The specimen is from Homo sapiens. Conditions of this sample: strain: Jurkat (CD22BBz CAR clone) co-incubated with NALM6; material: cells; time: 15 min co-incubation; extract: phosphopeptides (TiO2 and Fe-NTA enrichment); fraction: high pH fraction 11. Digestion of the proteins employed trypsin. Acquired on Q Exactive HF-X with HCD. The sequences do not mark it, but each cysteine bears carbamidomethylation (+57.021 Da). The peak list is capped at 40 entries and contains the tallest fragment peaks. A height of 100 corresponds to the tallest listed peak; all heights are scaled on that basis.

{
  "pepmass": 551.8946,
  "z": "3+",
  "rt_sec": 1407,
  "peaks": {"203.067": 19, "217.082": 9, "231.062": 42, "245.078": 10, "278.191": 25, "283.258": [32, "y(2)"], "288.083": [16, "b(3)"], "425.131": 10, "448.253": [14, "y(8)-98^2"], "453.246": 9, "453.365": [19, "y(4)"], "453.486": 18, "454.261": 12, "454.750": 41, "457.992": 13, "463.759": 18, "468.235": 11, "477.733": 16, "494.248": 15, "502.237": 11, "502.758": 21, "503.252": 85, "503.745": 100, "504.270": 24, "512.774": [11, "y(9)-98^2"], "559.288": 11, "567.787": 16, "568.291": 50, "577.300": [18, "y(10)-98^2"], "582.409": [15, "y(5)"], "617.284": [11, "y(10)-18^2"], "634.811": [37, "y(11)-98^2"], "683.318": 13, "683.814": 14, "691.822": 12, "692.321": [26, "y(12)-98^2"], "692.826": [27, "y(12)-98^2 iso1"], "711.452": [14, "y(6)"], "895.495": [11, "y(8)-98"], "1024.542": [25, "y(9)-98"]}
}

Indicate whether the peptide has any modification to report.
Yes. To report: phosphorylation on S7, a SILAC label on K13 and a SILAC label on K14.

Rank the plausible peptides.
GDDDEES[Phospho]DEEAVK[Label:2H(4)]K[Label:2H(4)] (confident, 99%)

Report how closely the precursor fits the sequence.
The error is +4.7 ppm, given a calculated m/z of 551.8920.

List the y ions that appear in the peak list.
y2, y4, y5 and y6.

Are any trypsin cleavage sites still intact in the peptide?
Missed cleavages: none.